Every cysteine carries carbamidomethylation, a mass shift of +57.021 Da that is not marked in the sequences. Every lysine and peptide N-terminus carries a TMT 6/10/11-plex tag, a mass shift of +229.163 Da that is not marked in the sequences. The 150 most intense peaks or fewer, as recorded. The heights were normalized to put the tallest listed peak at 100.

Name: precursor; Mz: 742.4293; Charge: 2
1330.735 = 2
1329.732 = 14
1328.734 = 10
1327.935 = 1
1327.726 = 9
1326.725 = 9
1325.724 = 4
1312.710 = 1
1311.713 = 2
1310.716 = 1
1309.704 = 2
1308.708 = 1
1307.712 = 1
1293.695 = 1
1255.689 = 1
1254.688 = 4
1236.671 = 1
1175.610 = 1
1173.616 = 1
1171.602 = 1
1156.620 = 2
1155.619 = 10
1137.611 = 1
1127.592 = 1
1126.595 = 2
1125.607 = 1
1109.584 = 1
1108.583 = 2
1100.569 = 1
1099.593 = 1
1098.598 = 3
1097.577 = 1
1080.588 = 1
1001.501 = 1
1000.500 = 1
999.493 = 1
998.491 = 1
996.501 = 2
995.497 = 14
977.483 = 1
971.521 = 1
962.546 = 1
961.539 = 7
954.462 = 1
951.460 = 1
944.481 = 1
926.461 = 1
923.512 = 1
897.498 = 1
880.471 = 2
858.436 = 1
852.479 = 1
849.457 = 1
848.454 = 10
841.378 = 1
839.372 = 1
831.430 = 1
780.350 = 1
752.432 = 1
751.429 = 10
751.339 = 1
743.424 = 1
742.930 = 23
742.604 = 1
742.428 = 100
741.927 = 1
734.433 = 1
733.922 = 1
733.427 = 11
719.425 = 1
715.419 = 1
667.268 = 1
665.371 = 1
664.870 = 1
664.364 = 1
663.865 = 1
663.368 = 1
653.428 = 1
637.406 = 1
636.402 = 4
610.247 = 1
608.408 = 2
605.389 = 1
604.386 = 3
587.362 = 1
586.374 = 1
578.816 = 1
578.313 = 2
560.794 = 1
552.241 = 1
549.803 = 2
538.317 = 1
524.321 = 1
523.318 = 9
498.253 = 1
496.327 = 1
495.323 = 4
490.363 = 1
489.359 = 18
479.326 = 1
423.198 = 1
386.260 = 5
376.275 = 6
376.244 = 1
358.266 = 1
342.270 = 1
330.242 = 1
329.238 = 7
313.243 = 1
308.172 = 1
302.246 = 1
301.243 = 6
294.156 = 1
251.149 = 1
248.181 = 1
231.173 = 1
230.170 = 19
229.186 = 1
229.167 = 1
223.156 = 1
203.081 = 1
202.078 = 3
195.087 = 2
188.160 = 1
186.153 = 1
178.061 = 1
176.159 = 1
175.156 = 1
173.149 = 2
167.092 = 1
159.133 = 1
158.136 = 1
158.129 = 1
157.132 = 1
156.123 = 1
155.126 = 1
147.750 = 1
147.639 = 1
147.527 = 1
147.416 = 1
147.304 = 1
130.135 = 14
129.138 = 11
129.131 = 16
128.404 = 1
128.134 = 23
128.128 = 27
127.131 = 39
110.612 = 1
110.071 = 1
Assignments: [(376.275, "y1+ +K"), (489.359, "y2+ +L"), (604.386, "y3+ +D"), (733.427, "y4+ +E"), (848.454, "y5+ +D"), (961.539, "y6+ +I"), (1098.598, "y7+ +H"), (549.803, "y7++"), (1155.619, "y8+ +G"), (578.313, "y8++"), (329.238, "b1+ +V"), (386.260, "b2+ +G"), (523.318, "b3+ +H"), (636.402, "b4+ +I"), (751.429, "b5+ +D"), (880.471, "b6+ +E"), (995.497, "b7+ +D"), (498.253, "b7++"), (1108.583, "b8+ +L"), (586.374, "y3-H2O+"), (587.362, "y3-NH3+"), (715.419, "y4-H2O+"), (831.430, "y5-NH3+"), (1080.588, "y7-H2O+"), (1137.611, "y8-H2O+"), (977.483, "b7-H2O+"), (301.243, "a1+"), (358.266, "a2+"), (495.323, "a3+"), (608.408, "a4+"), (852.479, "a6+"), (742.428, "prec++"), (167.092, "internal-GH-CO"), (195.087, "internal-GH"), (223.156, "internal-HI-CO"), (251.149, "internal-HI"), (308.172, "internal-GHI"), (423.198, "internal-GHID"), (110.071, "imm(H)"), (230.170, "intact tag"), (127.131, "reporter ion"), (128.128, "reporter ion"), (128.134, "reporter ion"), (129.131, "reporter ion"), (129.138, "reporter ion"), (130.135, "reporter ion"), (231.173, "intact tag isotope"), (302.246, "a1+ isotope"), (330.242, "b1+ isotope"), (490.363, "y2+ isotope"), (496.327, "a3+ isotope"), (524.321, "b3+ isotope"), (578.816, "y8++ isotope"), (605.389, "y3+ isotope"), (637.406, "b4+ isotope"), (734.433, "y4+ isotope"), (742.930, "prec++ isotope"), (752.432, "b5+ isotope"), (849.457, "y5+ isotope"), (962.546, "y6+ isotope"), (996.501, "b7+ isotope"), (1099.593, "y7+ isotope"), (1109.584, "b8+ isotope"), (1156.620, "y8+ isotope")]
Assignment: VGHIDEDLK 99%
Mods: only the fixed ones; Chemical formula: C60[13C]8H112N14[15N]2O20; Monoisotopic mass: 1482.8448 Da; Explained intensity: 82%; Cleavages seen: 8 of 8; Measured neutral mass: 1482.844 Da; Residues the ladder does not order: none

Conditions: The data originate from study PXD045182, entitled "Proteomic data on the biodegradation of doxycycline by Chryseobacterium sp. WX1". Organism of origin: Chryseobacterium sp. P567. Recorded for this sample: strain: WX1; material: cells; time: 24 h; medium: doxycycline degradation medium. Digestion was done with trypsin. The instrument in this experiment was Orbitrap Exploris 480; ions were fragmented by HCD.